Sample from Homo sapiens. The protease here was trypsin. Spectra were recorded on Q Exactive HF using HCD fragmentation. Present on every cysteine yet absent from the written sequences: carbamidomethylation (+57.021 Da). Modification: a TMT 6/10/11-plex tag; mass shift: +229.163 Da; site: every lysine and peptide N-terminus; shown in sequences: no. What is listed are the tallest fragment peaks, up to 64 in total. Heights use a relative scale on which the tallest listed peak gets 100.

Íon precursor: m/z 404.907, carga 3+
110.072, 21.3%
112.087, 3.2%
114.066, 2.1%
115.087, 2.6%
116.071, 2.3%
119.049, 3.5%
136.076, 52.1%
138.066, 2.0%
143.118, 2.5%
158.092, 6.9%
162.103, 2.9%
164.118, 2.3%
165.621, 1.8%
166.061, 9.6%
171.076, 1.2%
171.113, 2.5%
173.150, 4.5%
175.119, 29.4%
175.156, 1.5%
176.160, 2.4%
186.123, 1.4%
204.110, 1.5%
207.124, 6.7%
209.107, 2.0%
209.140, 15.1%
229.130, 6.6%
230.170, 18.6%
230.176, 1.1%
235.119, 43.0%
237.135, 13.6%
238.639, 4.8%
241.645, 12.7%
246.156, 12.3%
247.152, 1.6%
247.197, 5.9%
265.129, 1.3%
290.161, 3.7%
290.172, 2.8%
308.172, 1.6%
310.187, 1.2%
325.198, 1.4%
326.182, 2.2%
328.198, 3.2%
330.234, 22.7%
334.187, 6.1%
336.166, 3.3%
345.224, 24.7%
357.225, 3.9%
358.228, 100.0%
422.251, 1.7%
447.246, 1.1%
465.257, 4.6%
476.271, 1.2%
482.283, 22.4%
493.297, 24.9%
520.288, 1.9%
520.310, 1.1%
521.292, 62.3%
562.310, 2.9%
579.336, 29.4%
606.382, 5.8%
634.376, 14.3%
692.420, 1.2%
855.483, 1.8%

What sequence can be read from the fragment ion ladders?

Taking the precursor at m/z 404.907 with its charge of 3+, we get a neutral mass of 1211.699 Da.

y series from the C-terminal end, starting value H2O + H+ (19.018):
y1 175.119: +156.101 = R
y2 246.156: +71.037 = A
y3 345.224: +99.068 = V
y4 482.283: +137.059 = H
y5 579.336: +97.053 = P
y6 692.420: +113.084 = L/I
y7 855.483: +163.063 = Y
From the final y ion to the whole peptide (MH+): 357.22 = Q with the terminal +229.16

b series from the N-terminal end, starting value H+ (1.007):
b1 358.228: +357.221 = Q with the terminal +229.16
b2 521.292: +163.064 = Y
b3 634.376: +113.084 = L/I

The peptide comes out as QYLPHVAR, calculated mass 1211.698 Da. The steps do not tell L from I, so the letters chosen there are not shown by the ladders.

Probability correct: 99%
Identified fragments: 358.228 (b1); 521.292 (b2); 136.076 (Imm-Y); 235.119 (internal-PH); 175.119 (y1); 579.336 (y5); 493.297 (a2); 345.224 (y3); 330.234 (a1); 482.283 (y4); 110.072 (Imm-H); 230.170 (intact tag); 209.140 (internal-HV-CO); 634.376 (b3); 237.135 (internal-HV); 241.645 (y4^2); 246.156 (y2); 158.092 (y1-NH3); 207.124 (internal-PH-CO); 229.130 (y2-NH3); 334.187 (internal-PHV); 606.382 (a3); 465.257 (y4-NH3); 328.198 (y3-NH3); 112.087 (Imm-R-NH3); 562.310 (y5-NH3); 290.172 (y5^2); 143.118 (internal-VA-CO); 171.113 (internal-VA); 855.483 (y7); 308.172 (internal-HVA); 692.420 (y6)